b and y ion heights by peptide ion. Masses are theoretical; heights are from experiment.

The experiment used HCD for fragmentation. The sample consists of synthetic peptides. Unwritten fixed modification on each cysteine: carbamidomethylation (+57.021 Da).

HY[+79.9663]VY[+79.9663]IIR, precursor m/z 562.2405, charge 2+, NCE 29
    m/z=175.119 | y=40 | id=y1
    m/z=288.203 | y=11 | id=y2
    m/z=381.096 | y=41 | id=b2
    m/z=401.287 | y=3 | id=y3
    m/z=480.164 | y=9 | id=b3
    m/z=644.317 | y=13 | id=y4
    m/z=723.194 | y=10 | id=b4
    m/z=743.385 | y=55 | id=y5
    m/z=836.278 | y=24 | id=b5
    m/z=949.362 | y=18 | id=b6
    m/z=986.415 | y=100 | id=y6

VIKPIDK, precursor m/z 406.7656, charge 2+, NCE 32
    m/z=147.113 | y=14 | id=y1
    m/z=213.160 | y=7 | id=b2
    m/z=262.140 | y=31 | id=y2
    m/z=300.689 | y=6 | id=y5^2+
    m/z=357.231 | y=4 | id=y6^2+
    m/z=375.224 | y=8 | id=y3
    m/z=472.277 | y=100 | id=y4
    m/z=600.372 | y=59 | id=y5
    m/z=713.456 | y=17 | id=y6

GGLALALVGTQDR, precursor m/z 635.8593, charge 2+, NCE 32
    m/z=175.119 | y=17 | id=y1
    m/z=228.134 | y=40 | id=b3
    m/z=290.146 | y=3 | id=y2
    m/z=299.171 | y=46 | id=b4
    m/z=412.255 | y=15 | id=b5
    m/z=418.204 | y=5 | id=y3
    m/z=483.293 | y=28 | id=b6
    m/z=519.252 | y=16 | id=y4
    m/z=576.274 | y=95 | id=y5
    m/z=596.377 | y=10 | id=b7
    m/z=675.342 | y=73 | id=y6
    m/z=695.445 | y=3 | id=b8
    m/z=788.426 | y=73 | id=y7
    m/z=859.463 | y=100 | id=y8
    m/z=972.547 | y=41 | id=y9
    m/z=1043.584 | y=12 | id=y10

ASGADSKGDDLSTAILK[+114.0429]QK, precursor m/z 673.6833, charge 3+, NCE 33
    m/z=147.113 | y=7 | id=y1
    m/z=159.076 | y=22 | id=b2
    m/z=216.098 | y=8 | id=b3
    m/z=275.171 | y=19 | id=y2
    m/z=287.135 | y=7 | id=b4
    m/z=315.700 | y=3 | id=y4^2+
    m/z=372.242 | y=3 | id=y5^2+
    m/z=402.162 | y=5 | id=b5
    m/z=452.686 | y=8 | id=b10^2+
    m/z=489.194 | y=3 | id=b6
    m/z=509.228 | y=10 | id=b11^2+
    m/z=517.309 | y=76 | id=y3
    m/z=552.744 | y=4 | id=b12^2+
    m/z=617.289 | y=4 | id=b7
    m/z=630.393 | y=100 | id=y4
    m/z=673.370 | y=17 | id=y11^2+
    m/z=674.310 | y=5 | id=b8
    m/z=743.477 | y=59 | id=y5
    m/z=765.928 | y=4 | id=y13^2+
    m/z=789.337 | y=5 | id=b9
    m/z=809.444 | y=4 | id=y14^2+
    m/z=814.515 | y=41 | id=y6
    m/z=866.957 | y=4 | id=y15^2+
    m/z=902.476 | y=3 | id=y16^2+
    m/z=904.364 | y=54 | id=b10
    m/z=915.562 | y=28 | id=y7
    m/z=930.987 | y=14 | id=y17^2+
    m/z=974.503 | y=7 | id=y18^2+
    m/z=1002.594 | y=21 | id=y8
    m/z=1017.448 | y=21 | id=b11
    m/z=1104.480 | y=9 | id=b12
    m/z=1276.565 | y=10 | id=b14
    m/z=1402.754 | y=4 | id=y12

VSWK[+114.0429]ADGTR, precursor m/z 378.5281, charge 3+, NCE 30
    m/z=175.119 | y=12 | id=y1
    m/z=187.108 | y=15 | id=b2
    m/z=276.167 | y=2 | id=y2
    m/z=333.188 | y=69 | id=y3
    m/z=381.199 | y=13 | id=y6^2+
    m/z=448.215 | y=42 | id=y4
    m/z=474.238 | y=9 | id=y7^2+
    m/z=517.754 | y=3 | id=y8^2+
    m/z=519.252 | y=100 | id=y5
    m/z=686.362 | y=3 | id=b5
    m/z=761.390 | y=43 | id=y6

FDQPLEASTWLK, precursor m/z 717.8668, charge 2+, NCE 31
    m/z=147.113 | y=7 | id=y1
    m/z=260.197 | y=7 | id=y2
    m/z=263.103 | y=23 | id=b2
    m/z=391.161 | y=17 | id=b3
    m/z=446.276 | y=9 | id=y3
    m/z=488.214 | y=1 | id=b4
    m/z=522.790 | y=16 | id=y9^2+
    m/z=547.324 | y=8 | id=y4
    m/z=634.356 | y=15 | id=y5
    m/z=705.393 | y=24 | id=y6
    m/z=834.436 | y=24 | id=y7
    m/z=947.520 | y=15 | id=y8
    m/z=1044.572 | y=100 | id=y9
    m/z=1172.631 | y=2 | id=y10
    m/z=1287.658 | y=3 | id=y11

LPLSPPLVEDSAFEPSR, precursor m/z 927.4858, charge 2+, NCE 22
    m/z=175.119 | y=2 | id=y1
    m/z=211.144 | y=9 | id=b2
    m/z=324.228 | y=7 | id=b3
    m/z=359.204 | y=11 | id=y3
    m/z=411.260 | y=35 | id=b4
    m/z=488.246 | y=3 | id=y4
    m/z=508.313 | y=2 | id=b5
    m/z=635.315 | y=1 | id=y5
    m/z=673.833 | y=1 | id=y12^2+
    m/z=718.450 | y=1 | id=b7
    m/z=722.359 | y=100 | id=y13^2+
    m/z=765.875 | y=13 | id=y14^2+
    m/z=793.384 | y=6 | id=y7
    m/z=817.518 | y=5 | id=b8
    m/z=822.417 | y=4 | id=y15^2+
    m/z=870.944 | y=17 | id=y16^2+
    m/z=908.411 | y=4 | id=y8
    m/z=1037.453 | y=7 | id=y9
    m/z=1061.588 | y=4 | id=b10
    m/z=1136.522 | y=3 | id=y10
    m/z=1249.606 | y=1 | id=y11
    m/z=1346.659 | y=9 | id=y12
    m/z=1366.725 | y=1 | id=b13
    m/z=1443.711 | y=35 | id=y13
    m/z=1495.768 | y=5 | id=b14
    m/z=1530.743 | y=8 | id=y14
    m/z=1643.828 | y=5 | id=y15
    m/z=1679.853 | y=1 | id=b16

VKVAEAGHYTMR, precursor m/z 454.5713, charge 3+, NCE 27
    m/z=175.119 | y=9 | id=y1
    m/z=228.171 | y=11 | id=b2
    m/z=306.159 | y=1 | id=y2
    m/z=327.239 | y=5 | id=b3
    m/z=354.168 | y=7 | id=y5^2+
    m/z=382.679 | y=2 | id=y6^2+
    m/z=396.722 | y=2 | id=b8^2+
    m/z=407.207 | y=7 | id=y3
    m/z=418.198 | y=13 | id=y7^2+
    m/z=482.719 | y=10 | id=y8^2+
    m/z=518.237 | y=43 | id=y9^2+
    m/z=567.772 | y=100 | id=y10^2+
    m/z=570.270 | y=15 | id=y4
    m/z=631.819 | y=20 | id=y11^2+
    m/z=707.329 | y=5 | id=y5
    m/z=764.351 | y=10 | id=y6
    m/z=835.388 | y=10 | id=y7
    m/z=964.431 | y=9 | id=y8
    m/z=1035.468 | y=5 | id=y9

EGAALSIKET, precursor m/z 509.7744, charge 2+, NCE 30
    m/z=120.066 | y=52 | id=y1
    m/z=187.071 | y=21 | id=b2
    m/z=249.108 | y=5 | id=y2
    m/z=258.108 | y=27 | id=b3
    m/z=329.146 | y=19 | id=b4
    m/z=345.705 | y=5 | id=y6^2+
    m/z=377.203 | y=62 | id=y3
    m/z=442.230 | y=6 | id=b5
    m/z=490.287 | y=23 | id=y4
    m/z=529.262 | y=2 | id=b6
    m/z=577.319 | y=100 | id=y5
    m/z=690.403 | y=47 | id=y6
    m/z=761.440 | y=24 | id=y7
    m/z=832.477 | y=6 | id=y8
    m/z=889.499 | y=4 | id=y9
    m/z=899.483 | y=5 | id=b9